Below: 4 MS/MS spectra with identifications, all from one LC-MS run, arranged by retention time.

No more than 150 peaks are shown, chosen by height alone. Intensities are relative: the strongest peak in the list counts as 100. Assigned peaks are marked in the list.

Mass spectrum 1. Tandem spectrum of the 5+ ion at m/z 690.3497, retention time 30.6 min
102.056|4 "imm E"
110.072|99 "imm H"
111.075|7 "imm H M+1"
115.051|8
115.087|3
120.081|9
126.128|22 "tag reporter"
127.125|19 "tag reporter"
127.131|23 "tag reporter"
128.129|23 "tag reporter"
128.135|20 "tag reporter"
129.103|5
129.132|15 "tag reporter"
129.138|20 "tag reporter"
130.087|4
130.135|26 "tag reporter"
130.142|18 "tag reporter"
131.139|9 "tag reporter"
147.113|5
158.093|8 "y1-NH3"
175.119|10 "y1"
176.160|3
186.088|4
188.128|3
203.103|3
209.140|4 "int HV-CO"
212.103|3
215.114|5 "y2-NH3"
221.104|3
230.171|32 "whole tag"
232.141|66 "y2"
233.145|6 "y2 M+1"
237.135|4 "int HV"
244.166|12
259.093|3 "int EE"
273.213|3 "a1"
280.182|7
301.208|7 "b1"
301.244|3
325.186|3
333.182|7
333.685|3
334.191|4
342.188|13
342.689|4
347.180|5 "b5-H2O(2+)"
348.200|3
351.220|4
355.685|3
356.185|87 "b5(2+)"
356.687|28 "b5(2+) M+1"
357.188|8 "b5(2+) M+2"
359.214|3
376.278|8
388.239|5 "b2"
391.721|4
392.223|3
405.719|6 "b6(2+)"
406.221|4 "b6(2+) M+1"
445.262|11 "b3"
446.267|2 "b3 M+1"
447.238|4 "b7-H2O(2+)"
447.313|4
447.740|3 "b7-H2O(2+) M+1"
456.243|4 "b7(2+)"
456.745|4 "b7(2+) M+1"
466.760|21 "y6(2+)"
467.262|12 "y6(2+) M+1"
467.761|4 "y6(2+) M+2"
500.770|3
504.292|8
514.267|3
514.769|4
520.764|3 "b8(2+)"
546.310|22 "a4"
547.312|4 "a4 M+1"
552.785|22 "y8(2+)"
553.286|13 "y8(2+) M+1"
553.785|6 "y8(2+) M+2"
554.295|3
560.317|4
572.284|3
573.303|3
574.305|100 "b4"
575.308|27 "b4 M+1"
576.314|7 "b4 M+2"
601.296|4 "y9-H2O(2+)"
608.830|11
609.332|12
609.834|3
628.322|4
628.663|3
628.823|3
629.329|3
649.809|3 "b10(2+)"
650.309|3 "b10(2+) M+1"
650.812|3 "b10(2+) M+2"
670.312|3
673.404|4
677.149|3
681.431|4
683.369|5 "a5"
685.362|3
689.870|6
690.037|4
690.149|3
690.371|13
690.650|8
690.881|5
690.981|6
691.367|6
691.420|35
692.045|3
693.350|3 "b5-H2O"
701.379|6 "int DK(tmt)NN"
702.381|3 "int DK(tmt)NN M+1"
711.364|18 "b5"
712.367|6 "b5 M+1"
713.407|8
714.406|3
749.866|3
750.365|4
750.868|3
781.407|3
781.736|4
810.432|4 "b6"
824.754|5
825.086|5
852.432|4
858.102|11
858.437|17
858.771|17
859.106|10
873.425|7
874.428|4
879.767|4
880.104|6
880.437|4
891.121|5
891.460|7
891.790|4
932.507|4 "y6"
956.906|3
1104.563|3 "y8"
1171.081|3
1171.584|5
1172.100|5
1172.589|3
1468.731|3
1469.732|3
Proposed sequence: (tmt)-ASGEHVTEEEIESLMK(tmt)DGDK(tmt)NNDGR (prob. 0.99)

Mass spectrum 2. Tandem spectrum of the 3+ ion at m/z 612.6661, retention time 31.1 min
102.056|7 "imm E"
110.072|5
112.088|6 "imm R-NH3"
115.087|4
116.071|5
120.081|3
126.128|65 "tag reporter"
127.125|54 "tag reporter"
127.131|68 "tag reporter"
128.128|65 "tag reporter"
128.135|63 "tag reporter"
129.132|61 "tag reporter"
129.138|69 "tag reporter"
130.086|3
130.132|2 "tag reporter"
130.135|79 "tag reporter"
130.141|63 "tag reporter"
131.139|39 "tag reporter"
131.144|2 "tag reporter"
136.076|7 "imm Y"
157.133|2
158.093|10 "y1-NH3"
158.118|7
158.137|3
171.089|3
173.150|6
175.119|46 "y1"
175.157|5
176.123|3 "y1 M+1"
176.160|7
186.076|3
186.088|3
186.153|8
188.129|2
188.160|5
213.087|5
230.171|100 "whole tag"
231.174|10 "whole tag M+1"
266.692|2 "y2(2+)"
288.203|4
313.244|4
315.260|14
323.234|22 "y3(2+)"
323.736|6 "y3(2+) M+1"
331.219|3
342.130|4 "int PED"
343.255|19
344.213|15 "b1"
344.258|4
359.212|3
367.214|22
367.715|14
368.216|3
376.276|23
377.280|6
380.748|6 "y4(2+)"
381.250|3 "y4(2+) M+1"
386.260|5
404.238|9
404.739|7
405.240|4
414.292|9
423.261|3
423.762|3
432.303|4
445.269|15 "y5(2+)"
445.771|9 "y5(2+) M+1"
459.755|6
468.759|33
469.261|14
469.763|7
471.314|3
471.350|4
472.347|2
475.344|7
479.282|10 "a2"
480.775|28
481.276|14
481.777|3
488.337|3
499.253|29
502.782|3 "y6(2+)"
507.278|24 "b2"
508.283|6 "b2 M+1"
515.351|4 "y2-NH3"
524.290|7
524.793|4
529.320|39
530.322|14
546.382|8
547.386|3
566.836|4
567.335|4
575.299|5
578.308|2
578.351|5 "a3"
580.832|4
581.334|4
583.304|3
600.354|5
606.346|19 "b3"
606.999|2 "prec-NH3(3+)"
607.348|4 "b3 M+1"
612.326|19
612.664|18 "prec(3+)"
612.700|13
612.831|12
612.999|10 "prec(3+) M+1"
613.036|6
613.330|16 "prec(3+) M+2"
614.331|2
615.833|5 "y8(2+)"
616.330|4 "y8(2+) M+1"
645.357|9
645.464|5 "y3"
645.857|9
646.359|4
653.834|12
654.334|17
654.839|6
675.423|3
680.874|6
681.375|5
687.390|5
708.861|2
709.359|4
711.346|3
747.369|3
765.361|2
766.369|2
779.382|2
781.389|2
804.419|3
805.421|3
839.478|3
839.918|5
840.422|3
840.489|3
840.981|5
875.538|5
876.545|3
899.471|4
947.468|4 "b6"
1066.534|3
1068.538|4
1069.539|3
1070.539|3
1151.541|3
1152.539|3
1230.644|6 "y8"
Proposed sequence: (tmt)-NYVPEDEDLK(tmt)R (prob. 0.90)

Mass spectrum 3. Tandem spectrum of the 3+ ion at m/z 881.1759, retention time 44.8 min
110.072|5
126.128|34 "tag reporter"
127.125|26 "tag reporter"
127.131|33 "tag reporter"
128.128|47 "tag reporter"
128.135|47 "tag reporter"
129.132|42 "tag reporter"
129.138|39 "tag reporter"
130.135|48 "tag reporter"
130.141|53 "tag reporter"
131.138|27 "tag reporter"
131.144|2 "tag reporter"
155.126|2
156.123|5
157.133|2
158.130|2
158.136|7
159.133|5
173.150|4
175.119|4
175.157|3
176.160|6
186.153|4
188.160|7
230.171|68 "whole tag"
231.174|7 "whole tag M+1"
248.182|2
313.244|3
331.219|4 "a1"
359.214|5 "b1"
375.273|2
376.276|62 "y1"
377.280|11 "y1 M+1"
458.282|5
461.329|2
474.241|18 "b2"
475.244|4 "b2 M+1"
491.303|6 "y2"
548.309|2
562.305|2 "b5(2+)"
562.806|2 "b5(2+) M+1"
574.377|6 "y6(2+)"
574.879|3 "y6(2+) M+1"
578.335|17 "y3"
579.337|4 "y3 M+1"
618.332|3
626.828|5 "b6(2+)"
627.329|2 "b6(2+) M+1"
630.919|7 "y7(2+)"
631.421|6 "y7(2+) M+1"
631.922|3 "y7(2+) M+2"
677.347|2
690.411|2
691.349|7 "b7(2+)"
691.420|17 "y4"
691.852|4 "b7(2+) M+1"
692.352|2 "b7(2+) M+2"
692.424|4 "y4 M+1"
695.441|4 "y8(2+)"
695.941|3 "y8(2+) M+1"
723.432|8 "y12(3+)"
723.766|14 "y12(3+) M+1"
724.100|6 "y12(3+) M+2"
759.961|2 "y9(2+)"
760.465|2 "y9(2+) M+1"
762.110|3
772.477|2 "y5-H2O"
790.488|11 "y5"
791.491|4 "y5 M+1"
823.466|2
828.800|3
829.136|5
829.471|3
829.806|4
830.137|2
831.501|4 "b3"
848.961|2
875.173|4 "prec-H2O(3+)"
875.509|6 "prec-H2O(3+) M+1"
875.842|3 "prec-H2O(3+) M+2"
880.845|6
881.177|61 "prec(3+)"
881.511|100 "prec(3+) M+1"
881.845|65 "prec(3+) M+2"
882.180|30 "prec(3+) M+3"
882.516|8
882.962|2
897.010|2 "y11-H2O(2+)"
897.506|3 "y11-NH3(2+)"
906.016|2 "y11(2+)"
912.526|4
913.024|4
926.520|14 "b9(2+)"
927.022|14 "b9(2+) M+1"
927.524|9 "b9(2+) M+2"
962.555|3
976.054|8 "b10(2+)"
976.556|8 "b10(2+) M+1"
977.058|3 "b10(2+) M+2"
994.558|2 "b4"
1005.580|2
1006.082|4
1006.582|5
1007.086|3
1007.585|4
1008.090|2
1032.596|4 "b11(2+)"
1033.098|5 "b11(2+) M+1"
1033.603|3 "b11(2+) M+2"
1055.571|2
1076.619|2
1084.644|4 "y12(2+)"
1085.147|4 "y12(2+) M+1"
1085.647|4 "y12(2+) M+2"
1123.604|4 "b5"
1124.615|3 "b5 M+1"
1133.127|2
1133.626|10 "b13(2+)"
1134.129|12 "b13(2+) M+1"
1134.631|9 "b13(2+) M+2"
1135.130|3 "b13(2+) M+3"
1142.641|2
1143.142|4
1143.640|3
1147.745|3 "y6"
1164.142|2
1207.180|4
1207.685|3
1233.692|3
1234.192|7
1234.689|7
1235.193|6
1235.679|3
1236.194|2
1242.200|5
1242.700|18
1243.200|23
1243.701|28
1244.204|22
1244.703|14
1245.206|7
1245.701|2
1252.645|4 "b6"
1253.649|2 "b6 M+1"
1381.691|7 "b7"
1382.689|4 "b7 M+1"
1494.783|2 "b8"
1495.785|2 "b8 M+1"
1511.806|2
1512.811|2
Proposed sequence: (tmt)-EDK(tmt)YEEEIK(tmt)VLSDK(tmt) (prob. 0.99)

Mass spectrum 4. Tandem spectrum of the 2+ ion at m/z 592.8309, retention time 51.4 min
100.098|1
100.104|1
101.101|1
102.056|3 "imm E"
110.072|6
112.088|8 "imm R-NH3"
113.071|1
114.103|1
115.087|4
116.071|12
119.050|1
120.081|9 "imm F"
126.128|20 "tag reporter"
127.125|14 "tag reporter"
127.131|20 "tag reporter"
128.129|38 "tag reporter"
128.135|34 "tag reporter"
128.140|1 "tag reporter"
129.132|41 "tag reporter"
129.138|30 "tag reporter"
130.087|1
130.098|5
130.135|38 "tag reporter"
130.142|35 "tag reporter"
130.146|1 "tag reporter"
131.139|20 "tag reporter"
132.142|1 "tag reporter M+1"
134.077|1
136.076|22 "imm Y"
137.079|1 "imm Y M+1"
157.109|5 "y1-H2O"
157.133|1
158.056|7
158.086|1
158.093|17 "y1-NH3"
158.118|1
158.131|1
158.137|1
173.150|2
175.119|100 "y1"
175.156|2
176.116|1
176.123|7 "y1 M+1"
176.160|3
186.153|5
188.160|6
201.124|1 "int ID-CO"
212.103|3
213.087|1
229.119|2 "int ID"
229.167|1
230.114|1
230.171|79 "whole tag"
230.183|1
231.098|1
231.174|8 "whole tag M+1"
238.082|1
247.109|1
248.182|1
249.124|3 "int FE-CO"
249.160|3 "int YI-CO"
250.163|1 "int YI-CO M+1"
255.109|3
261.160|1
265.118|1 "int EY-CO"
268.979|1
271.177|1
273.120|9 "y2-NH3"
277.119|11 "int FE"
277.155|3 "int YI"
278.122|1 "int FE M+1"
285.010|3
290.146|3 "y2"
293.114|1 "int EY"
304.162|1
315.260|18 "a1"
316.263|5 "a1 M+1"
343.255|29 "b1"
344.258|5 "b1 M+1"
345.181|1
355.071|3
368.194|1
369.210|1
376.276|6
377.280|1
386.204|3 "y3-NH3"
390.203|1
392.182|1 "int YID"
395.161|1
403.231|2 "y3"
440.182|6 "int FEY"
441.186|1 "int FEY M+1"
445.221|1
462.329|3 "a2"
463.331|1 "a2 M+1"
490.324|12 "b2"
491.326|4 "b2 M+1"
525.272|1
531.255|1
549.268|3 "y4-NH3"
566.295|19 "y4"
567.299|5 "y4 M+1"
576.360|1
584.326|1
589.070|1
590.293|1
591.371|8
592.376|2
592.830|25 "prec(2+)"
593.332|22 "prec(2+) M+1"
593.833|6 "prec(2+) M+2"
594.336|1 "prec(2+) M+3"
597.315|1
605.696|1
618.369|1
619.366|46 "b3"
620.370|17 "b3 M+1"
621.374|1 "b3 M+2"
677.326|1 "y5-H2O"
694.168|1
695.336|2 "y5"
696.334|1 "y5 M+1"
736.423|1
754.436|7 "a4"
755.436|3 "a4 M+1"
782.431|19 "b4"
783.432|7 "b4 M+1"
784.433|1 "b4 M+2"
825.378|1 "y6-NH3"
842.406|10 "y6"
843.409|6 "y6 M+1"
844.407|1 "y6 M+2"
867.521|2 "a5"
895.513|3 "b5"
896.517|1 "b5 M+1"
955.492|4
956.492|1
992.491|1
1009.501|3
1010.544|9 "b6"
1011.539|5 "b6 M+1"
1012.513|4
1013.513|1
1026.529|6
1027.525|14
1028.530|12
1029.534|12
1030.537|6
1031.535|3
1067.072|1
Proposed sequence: (tmt)-IFEYIDR (prob. 0.85) / (tmt)-IFEYLDR (prob. 0.15)

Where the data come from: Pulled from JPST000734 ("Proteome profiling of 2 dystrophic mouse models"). The sample is from Mus musculus. Proteome profiling of tibialis anterior muscle from wild-type C57BL/6 mice and two dystrophin-deficient Duchenne muscular dystrophy models (mdx and mdx52) at three ages, with three mice per group. Each age was analysed as one TMT10 set containing all three genotypes, then fractionated by peptide isoelectric focusing. Sample conditions: strain: C57BL/6 background; material: tibialis anterior muscle; health: mixed: healthy and Duchenne muscular dystrophy models; time: 80 weeks of age; multiplexed genotypes: wild type, mdx, mdx52 (3 mice each); fraction: IEF fraction 41. Protease used: trypsin. Spectra from Q Exactive, fragmentation method HCD.